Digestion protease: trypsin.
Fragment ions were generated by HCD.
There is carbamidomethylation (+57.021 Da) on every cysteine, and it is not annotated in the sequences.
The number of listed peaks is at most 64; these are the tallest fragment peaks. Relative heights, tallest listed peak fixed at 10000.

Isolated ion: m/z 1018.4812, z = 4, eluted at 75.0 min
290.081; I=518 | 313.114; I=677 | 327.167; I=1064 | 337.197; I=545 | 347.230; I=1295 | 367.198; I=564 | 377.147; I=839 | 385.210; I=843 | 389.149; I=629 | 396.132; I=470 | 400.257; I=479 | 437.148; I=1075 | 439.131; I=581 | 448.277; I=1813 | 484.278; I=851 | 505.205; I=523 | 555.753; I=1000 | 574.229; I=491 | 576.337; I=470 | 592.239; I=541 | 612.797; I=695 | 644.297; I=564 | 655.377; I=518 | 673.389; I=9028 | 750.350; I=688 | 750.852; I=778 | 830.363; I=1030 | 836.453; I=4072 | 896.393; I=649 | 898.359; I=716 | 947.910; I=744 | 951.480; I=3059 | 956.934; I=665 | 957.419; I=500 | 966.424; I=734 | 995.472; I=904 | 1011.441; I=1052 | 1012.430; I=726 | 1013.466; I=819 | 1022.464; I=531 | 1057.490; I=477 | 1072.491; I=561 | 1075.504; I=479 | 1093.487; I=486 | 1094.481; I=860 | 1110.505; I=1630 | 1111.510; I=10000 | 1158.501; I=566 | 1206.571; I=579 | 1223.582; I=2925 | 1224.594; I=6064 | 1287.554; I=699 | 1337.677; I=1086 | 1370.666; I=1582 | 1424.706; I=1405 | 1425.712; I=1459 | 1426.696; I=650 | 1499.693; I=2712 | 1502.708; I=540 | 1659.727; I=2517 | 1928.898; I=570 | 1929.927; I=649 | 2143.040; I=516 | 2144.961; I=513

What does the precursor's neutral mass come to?
The calculation (m/z − 1.00728) × 4 returns 4069.896 Da.

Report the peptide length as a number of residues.
It has 35 residues.

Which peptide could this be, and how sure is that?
{"VLSCQNGHVDIFECPSSLVFNDQSLICDYPQTSLK": "99%"}

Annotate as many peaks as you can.
y3 347.230, y4 448.277, y5 576.337, y6 673.389, y6++ 337.197, y7 836.453, y8 951.480, y9 1111.510, y10 1224.594, y10++ 612.797, y11 1337.677, y12 1424.706, y16 1928.898, b8 896.393, b9 995.472, b10 1110.505, b10++ 555.753, b11 1223.582, b12 1370.666, b13 1499.693, b13++ 750.350, b14 1659.727, b14++ 830.363, b18++ 1022.464, y6-H2O 655.377, y9-NH3 1094.481, b10-NH3 1093.487, b17-NH3++ 957.419, b18-H2O++ 1013.466, internal EC 290.081, internal PQT 327.167, internal FND 377.147, internal PSSL 385.210, internal ICD 389.149, internal FEC 437.148, internal CDY 439.131, internal PSSLV 484.278, internal FNDQ 505.205, b13++ M+1 750.852, y12 M+1 1425.712